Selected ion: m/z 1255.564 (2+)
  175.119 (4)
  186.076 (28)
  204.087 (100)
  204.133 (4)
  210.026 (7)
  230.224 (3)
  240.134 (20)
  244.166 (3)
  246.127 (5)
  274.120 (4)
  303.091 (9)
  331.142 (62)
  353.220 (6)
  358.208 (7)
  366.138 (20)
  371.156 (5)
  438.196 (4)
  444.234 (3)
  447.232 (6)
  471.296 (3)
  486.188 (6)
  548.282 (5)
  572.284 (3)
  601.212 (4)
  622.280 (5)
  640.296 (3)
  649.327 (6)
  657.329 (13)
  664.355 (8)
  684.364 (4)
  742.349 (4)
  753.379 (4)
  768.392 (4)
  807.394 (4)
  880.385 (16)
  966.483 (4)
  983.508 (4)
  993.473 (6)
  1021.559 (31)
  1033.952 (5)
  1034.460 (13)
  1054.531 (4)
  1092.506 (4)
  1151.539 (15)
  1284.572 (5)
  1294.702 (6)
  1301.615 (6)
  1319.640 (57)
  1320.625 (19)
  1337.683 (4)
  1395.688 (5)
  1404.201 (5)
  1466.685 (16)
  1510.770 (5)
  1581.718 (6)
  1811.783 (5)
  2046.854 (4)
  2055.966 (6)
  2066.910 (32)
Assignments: [(204.133, "y2 +GK"), (447.232, "y4 +GW"), (548.282, "y5 +T"), (649.327, "y6 +T"), (880.385, "y8 +C(+57.02)A"), (993.473, "y9 +L"), (1151.539, "y11 +GT"), (1319.640, "y13 +PA"), (1466.685, "y14 +F"), (1581.718, "y15 +D"), (1811.783, "y17 +DD"), (2066.910, "y20 +PSA"), (1033.952, "y20++"), (331.142, "b3 +AVC(+57.02)"), (444.234, "b4 +L"), (1301.615, "y13-H2O"), (371.156, "internal PSAD")]
ID: AVC(+57.02)LPSADDDFPAGTLC(+57.02)ATTGWGK
Confidence: 99%
PTMs: carbamidomethylation on C3 and carbamidomethylation on C17; Molecular formula: C108H164N28O37S2; Calculated monoisotopic mass: 2509.1254 Da; Intensity explained: 39%; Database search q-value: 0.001; Order taken from the database: A1-C3, P5-A7, P12-A13, G14-T15, C17-A18, G21-W22, G23-K24

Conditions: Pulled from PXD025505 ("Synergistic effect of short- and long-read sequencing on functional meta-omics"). Recorded for this sample: organism: human gut metagenome; material: feces; clinical group: healthy; extract: protein fraction from sequential DNA/RNA/protein extraction, in-gel tryptic digest. Digestion protease: trypsin. MS/MS acquired on Q Exactive HF.